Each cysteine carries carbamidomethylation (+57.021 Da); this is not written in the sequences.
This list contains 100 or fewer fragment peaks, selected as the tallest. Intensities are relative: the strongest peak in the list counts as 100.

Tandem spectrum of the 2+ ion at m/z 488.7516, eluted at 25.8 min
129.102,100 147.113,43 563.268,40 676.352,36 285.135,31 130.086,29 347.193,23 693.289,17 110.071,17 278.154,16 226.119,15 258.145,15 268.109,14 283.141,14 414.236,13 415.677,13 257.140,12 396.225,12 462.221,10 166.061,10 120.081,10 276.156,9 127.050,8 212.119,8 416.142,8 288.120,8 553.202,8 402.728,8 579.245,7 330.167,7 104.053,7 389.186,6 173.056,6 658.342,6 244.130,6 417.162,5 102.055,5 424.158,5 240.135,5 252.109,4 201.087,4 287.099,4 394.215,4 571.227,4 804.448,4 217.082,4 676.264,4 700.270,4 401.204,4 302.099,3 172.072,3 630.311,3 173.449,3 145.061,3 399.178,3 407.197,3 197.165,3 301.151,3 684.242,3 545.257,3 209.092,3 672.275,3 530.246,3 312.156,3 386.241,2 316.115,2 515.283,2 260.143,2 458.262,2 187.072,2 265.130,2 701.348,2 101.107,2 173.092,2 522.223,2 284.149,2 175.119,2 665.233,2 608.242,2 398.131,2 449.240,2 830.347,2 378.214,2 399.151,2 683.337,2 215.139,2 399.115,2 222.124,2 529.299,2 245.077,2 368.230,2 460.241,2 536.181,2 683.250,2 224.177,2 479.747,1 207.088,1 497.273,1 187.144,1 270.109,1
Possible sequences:
  GDKLTDAEK, probability 0.99
Chemical formula: C40H69N11O17; Calculated mass: 975.4873 Da; Error: +1.4 ppm; Explained intensity: 57%; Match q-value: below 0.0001; From protein: Outer membrane protein (HMPREF0397_1767, D5REY2); Location: 72-80; Neutral mass: 975.489 Da; Order not shown by the fragments: none
Matched peaks: 147.113 (y1 +K), 276.156 (y2 +E), 347.193 (y3 +A), 462.221 (y4 +D), 563.268 (y5 +T), 676.352 (y6 +L), 804.448 (y7 +K), 402.728 (y7++), 460.241 (y8++ +D), 173.056 (b2 +GD), 301.151 (b3 +K), 414.236 (b4 +L), 515.283 (b5 +T), 258.145 (b5++), 630.311 (b6 +D), 701.348 (b7 +A), 129.102 (y1-H2O), 130.086 (y1-NH3), 330.167 (y3-NH3), 545.257 (y5-H2O), 658.342 (y6-H2O), 394.215 (y7-NH3++), 283.141 (b3-H2O), 396.225 (b4-H2O), 497.273 (b5-H2O), 683.337 (b7-H2O), 145.061 (a2), 386.241 (a4), 479.747 (prec-H2O++), 270.109 (internal TDA-H2O), 288.120 (internal TDA), 316.115 (internal DAE), 401.204 (internal LTDA), 417.162 (internal TDAE), 458.262 (internal DKLT), 101.107 (immonium K), 102.055 (immonium E)
Further peaks fit a co-eluting peptide: FHNGDEMK [z=2] - 278.154 (y2), 285.135 (b2), 399.178 (b3), 407.197 (y3), 522.223 (y4), 571.227 (b5), 579.245 (y5), 693.289 (y6), 700.270 (b6), 830.347 (y7)

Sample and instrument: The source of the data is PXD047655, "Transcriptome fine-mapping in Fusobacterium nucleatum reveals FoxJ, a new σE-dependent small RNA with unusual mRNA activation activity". Species sampled: Fusobacterium nucleatum subsp. nucleatum ATCC 23726. The digestion used trypsin. The instrument was Orbitrap Fusion, and the fragmentation method was HCD.